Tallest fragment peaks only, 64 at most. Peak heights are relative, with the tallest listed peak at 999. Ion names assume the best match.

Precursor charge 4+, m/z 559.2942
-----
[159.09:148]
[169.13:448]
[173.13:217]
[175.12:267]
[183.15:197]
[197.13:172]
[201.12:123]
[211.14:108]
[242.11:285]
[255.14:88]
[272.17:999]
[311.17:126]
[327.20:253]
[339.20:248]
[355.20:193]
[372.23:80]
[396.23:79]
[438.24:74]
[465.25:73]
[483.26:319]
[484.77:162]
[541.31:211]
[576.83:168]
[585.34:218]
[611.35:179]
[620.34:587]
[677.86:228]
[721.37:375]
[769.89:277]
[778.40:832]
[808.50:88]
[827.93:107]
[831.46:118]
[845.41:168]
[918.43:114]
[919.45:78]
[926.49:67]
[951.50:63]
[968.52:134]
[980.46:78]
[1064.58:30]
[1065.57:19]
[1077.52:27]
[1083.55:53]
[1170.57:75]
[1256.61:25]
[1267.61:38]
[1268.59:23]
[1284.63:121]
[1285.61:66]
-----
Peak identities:
169.13 → PV-CO internal
175.12 → y1
183.15 → PL-CO internal
197.13 → PV internal
211.14 → PL internal
242.11 → b3
255.14 → y2-NH3
272.17 → y2
311.17 → PVN internal
327.20 → a4
339.20 → PLQ internal
355.20 → b4
396.23 → GPLQ internal
465.25 → b5-H2O
483.26 → b5
484.77 → y8++
541.31 → y9++
576.83 → y10++
611.35 → y5
620.34 → y11++
677.86 → y12++
721.37 → y13++
769.89 → y14-NH3++
778.40 → y14++
827.93 → y15++
951.50 → y8-NH3
968.52 → y8
1064.58 → y9-NH3
Best candidate: SGPLQPVNSDSALNSRPLEPR
Probability correct: 99%
Competing matches: n/a
Share of listed intensity explained: 78%
Cleavages seen: 14 of 20
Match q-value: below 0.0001
Protein match: Rac GTPase-activating protein 1 (Racgap1, Q9WVM1)
Residues: 250-270
Organism: Mus musculus

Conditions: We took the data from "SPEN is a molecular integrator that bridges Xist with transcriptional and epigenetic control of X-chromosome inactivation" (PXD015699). The sample originates from Mus musculus. Recorded for this sample: material: nuclear extract; extract: GFP-trap immunoprecipitate. Proteins were proteolysed with trypsin. The mass spectrometer used was Q Exactive HF-X, with HCD as the fragmentation method.